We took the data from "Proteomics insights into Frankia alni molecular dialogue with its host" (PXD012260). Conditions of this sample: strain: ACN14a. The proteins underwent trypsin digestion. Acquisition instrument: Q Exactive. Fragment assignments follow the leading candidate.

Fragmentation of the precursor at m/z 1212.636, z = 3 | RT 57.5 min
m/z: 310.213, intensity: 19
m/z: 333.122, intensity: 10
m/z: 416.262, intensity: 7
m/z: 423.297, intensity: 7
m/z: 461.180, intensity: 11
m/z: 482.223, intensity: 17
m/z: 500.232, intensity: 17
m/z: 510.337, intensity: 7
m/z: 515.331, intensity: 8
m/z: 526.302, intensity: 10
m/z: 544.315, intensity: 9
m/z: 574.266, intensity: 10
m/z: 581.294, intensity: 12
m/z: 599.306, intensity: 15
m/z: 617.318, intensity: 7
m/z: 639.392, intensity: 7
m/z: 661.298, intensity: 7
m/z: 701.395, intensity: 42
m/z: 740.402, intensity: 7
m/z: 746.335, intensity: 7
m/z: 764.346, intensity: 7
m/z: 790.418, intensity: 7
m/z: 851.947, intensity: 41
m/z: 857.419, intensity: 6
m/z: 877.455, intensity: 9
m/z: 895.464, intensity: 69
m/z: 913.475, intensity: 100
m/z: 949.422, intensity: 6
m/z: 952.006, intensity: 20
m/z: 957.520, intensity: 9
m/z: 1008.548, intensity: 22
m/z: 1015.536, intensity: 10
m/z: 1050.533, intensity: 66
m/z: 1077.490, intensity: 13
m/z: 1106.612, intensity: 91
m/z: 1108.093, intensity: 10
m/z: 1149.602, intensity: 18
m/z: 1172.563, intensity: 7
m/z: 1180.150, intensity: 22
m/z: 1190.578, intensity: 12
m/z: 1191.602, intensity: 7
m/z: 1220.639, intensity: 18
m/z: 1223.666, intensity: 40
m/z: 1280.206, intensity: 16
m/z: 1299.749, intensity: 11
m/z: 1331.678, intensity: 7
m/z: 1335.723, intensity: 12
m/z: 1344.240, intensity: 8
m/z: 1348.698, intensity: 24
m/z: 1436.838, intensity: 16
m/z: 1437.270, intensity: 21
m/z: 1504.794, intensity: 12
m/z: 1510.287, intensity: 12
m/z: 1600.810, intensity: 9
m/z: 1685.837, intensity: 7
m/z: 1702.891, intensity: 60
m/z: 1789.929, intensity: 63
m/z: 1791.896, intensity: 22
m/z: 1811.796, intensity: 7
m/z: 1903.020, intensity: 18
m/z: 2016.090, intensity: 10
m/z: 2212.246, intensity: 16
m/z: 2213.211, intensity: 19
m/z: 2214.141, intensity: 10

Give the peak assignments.
y4 = 416.262, y5 = 515.331, y7 = 701.395, y9 = 913.475, y10 = 1050.533, y11 = 1149.602, y12 = 1220.639, y13 = 1348.698, y15 = 1504.794, y17 = 1702.891, y17++ = 851.947, y18 = 1789.929, y18++ = 895.464, y19 = 1903.020, y19++ = 952.006, y20 = 2016.090, y20++ = 1008.548, y22++ = 1106.612, y23++ = 1180.150, y24++ = 1223.666, y25++ = 1280.206, y26++ = 1344.240, y29++ = 1510.287, b6 = 617.318, b7 = 764.346, b9 = 949.422, b10 = 1077.490, b11 = 1190.578, y13-NH3 = 1331.678, y26-NH3++ = 1335.723, b5-H2O = 500.232, b6-H2O = 599.306, b7-H2O = 746.335, b11-H2O = 1172.563, PVL internal = 310.213, M(+15.99)GQ internal = 333.122, PVLI internal = 423.297, M(+15.99)GQQ internal = 461.180

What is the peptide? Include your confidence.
{"DLSTTVM(+15.99)GQQISFPVLISPTGVQAVHPDGEVAVAR": 0.90}

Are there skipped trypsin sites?
No site was missed.